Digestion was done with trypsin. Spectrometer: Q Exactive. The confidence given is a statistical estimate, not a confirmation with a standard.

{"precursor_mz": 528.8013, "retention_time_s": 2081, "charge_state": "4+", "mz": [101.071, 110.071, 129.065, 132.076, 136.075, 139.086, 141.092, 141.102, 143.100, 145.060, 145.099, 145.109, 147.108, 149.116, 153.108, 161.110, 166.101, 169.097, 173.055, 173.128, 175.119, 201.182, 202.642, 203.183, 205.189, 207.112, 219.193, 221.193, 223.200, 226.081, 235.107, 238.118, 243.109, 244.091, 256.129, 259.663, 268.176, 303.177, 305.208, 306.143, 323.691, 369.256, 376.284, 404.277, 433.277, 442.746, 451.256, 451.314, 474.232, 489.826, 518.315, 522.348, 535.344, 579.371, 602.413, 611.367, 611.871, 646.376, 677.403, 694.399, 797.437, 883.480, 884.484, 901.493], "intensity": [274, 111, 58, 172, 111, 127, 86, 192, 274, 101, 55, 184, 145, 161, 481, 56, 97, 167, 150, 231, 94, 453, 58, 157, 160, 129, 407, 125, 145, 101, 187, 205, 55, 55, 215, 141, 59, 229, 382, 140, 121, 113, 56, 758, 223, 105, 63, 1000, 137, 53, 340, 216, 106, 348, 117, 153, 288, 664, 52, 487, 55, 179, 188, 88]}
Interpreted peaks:
mz,ion
451.314,y1 +K[iTRAQ8plex]
522.348,y2 +A
579.371,y3 +G
694.399,y4 +N[Deamidated]
404.277,b1 +[iTRAQ8plex]-V
518.315,b2 +N
646.376,b3 +Q
901.493,b6 +PAS
797.437,b5-NH3
883.480,b6-H2O
376.284,a1
238.118,PAS-H2O internal
244.091,N[Deamidated]GA internal
256.129,PAS internal
306.143,ASF internal
474.232,PASFA internal
101.071,imm(Q)
305.208,tag ion
884.484,b6-H2O iso1
Ranking:
1. [iTRAQ8plex]-VNQPASFAVSLN[Deamidated]GAK[iTRAQ8plex] | 0.90
PTMs: an iTRAQ 8-plex tag on the N-terminus, deamidation on N12 and an iTRAQ 8-plex tag on K15
Molecular formula: C80[13C]14H154N24[15N]2O28
Mass error: -3.6 ppm
Share of listed intensity explained: 46%
Bond coverage: 8 of 14
Precursor neutral mass: 2111.176 Da